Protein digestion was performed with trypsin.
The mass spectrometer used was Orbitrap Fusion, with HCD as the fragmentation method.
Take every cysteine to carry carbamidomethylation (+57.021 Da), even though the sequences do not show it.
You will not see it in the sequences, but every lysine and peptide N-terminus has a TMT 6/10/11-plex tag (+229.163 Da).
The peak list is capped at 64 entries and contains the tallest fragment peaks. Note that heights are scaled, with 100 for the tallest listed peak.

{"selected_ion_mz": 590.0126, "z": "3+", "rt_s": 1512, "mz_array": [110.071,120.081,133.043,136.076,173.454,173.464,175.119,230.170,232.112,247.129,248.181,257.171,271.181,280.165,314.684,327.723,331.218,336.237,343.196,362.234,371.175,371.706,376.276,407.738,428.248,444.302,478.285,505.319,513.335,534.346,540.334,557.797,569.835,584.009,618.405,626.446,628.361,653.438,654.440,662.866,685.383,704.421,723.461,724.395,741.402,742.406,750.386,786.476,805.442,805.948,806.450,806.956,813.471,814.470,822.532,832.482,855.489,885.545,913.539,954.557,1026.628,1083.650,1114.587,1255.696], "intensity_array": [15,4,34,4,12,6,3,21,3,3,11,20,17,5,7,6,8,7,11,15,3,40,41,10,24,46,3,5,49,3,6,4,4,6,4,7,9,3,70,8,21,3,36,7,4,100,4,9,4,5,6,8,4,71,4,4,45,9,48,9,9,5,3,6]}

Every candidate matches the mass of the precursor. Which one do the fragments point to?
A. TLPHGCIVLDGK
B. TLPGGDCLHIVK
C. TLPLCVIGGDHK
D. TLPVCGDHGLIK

C, sequence TLPLCVIGGDHK.

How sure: high
Ions assigned: immonium H 110.071; immonium C(cam) 133.043; tag ion 230.170; y2++ 257.171; y3++ 314.684; b1 331.218; y4++ 343.196; PLC internal 371.175; y5++ 371.706; y1 376.276; y6++ 428.248; b2 444.302; y2 513.335; y8++ 557.797; p-H2O+++ 584.009; a4 626.446; y3 628.361; b4 654.440; y10++ 662.866; y4 685.383; y5-H2O 724.395; y5 742.406; a5 786.476; b5 814.470; y6 855.489; a6 885.545; b6 913.539; y7 954.557; b7 1026.628; b8 1083.650; y8 1114.587; b10 1255.696